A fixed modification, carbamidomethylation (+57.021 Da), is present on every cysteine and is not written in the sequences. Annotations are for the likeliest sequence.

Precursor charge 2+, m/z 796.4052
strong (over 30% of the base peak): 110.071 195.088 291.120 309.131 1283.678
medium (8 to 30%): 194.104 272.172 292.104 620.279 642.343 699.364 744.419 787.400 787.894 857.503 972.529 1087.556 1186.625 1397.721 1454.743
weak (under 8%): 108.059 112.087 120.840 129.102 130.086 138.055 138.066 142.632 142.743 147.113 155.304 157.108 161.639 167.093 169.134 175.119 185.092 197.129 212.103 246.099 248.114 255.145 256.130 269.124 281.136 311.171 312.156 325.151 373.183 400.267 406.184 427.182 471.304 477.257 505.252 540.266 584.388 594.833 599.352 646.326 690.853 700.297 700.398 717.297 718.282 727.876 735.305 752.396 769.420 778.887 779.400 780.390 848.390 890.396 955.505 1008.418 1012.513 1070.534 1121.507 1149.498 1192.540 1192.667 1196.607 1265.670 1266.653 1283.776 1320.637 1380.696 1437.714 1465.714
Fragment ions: 175.119: y1, 272.172: y2, 400.267: y3, 471.304: y4, 584.388: y5, 744.419: y6, 857.503: y7, 972.529: y8, 1087.556: y9, 1186.625: y10, 1283.678: y11, 642.343: y11^2+, 1397.721: y12, 699.364: y12^2+, 1454.743: y13, 727.876: y13^2+, 195.088: b2, 309.131: b3, 406.184: b4, 505.252: b5, 620.279: b6, 735.305: b7, 848.390: b8, 1008.418: b9, 1121.507: b10, 1192.540: b11, 1320.637: b12, 157.108: y1-H2O, 255.145: y2-NH3, 955.505: y8-NH3, 1070.534: y9-NH3, 1265.670: y11-H2O, 1266.653: y11-NH3, 1380.696: y12-NH3, 690.853: y12-NH3^2+, 1437.714: y13-NH3, 291.120: b3-H2O, 292.104: b3-NH3, 717.297: b7-H2O, 718.282: b7-NH3, 167.093: a2, 281.136: a3, 477.257: a5, 787.400: p-H2O^2+, 787.894: p-NH3^2+, 169.134: internal PV-CO, 197.129: internal PV, 212.103: internal NP, 269.124: internal GNP, 311.171: internal NPV, 312.156: internal PVD, 427.182: internal PVDD, 540.266: internal PVDDI, 700.297: internal PVDDIC, 110.071: Imm-H, 112.087: Imm-R-NH3
Candidate: HGNPVDDICIAKPR (prob. 0.99)
Chemical formula: C67H110N22O21S; Calculated mass: 1590.7937 Da; Mass error: +1.4 ppm; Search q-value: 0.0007; Protein: Antithrombin-III (Serpinc1, P32261); Location: 33-46; Species: Mus musculus; Specificity: one end was not made by the enzyme

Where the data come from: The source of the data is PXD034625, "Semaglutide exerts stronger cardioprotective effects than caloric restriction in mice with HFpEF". The sample originates from Mus musculus. Conditions of this sample: material: blood plasma. The peptides result from digestion with trypsin. The experiment used HCD for fragmentation.